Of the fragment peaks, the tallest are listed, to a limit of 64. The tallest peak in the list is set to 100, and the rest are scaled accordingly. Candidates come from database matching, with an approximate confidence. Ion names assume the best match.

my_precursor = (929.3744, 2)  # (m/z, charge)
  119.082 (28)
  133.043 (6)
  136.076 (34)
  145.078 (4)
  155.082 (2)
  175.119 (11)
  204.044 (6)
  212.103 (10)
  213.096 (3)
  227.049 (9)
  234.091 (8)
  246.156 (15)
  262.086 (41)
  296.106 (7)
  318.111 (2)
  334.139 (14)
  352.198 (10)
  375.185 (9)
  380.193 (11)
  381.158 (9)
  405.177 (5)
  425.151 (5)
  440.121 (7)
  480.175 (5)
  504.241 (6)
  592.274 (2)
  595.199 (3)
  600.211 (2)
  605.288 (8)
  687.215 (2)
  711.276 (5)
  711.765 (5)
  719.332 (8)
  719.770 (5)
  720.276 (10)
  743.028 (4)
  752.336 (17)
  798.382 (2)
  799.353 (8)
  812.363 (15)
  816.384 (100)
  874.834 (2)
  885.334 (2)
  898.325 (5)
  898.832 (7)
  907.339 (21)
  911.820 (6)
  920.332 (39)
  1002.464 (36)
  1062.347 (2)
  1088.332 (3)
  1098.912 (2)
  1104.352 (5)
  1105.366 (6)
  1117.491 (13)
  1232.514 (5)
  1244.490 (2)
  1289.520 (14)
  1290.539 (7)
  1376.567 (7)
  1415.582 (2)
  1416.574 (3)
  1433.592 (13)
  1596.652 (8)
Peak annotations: 816.384 [y_7], 262.086 [b_2], 1002.464 [y_8], 136.076 [Imm-Y], 246.156 [y_2], 1117.491 [y_9], 1433.592 [y_13], 175.119 [y_1], 212.103 [int PN], 234.091 [a_2], 799.353 [y_7-NH3], 719.332 [y_6], 1596.652 [y_14], 605.288 [y_5], 1376.567 [y_12], 133.043 [Imm-C(cam)], 504.241 [y_4], 425.151 [b_3], 1232.514 [y_10], 1416.574 [y_13-NH3], 798.382 [y_7-H2O], 1415.582 [y_13-H2O]
ID: TC(cam)YGSGDDWPNTEEAR, 0.99
Mods: carbamidomethylation on C2
Formula: C76H108N22O31S
Bonds covered: 12 of 15
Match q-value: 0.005
Measured neutral mass: 1856.734 Da
Peptide ends: one end was not made by the enzyme
Order not shown by the fragments: T1-C2, S5-G6

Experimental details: Material from Cercospora armoraciae was analysed. This study characterises the proteins in droplet exudate produced by the horseradish leaf spot pathogen Cercospora armoraciae grown on potato dextrose agar, to explore the exudate's possible role in virulence. A single pooled exudate sample was analysed by shotgun proteomics, with no comparison groups. Digestion protease: trypsin. These spectra were measured on Orbitrap Fusion Lumos.